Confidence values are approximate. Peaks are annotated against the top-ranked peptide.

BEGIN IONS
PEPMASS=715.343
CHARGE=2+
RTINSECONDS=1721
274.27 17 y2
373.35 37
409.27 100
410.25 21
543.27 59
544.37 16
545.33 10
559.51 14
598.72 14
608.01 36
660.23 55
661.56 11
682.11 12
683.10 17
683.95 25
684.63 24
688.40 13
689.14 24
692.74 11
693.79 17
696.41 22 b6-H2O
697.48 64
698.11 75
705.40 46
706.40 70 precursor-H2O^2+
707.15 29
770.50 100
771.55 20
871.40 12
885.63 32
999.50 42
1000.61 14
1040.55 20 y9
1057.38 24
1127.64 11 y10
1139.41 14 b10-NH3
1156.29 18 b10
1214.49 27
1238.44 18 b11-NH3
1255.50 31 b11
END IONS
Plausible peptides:
  (ac)-MESPNLGDNRVR - 98%
Modified residues: acetylation on the N-terminus; Matched intensity: 18%; Cleavages seen: 4 of 11; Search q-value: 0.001; Species: Mus musculus; Precursor neutral mass: 1428.671 Da; Order taken from the database: M1-E2, P4-R10

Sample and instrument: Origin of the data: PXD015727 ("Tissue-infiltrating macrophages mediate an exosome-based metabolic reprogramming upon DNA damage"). The sample was obtained from Mus musculus. Sample details: run type: fraction series; material: bone marrow-derived macrophage conditioned medium; medium: serum-free medium; time: 24 hours culture; extract: SDS-PAGE gel slices, in-gel trypsin digest. Protein digestion was performed with trypsin. The instrument used was LTQ Orbitrap. MS2 resolution: low (0.5 m/z tolerance).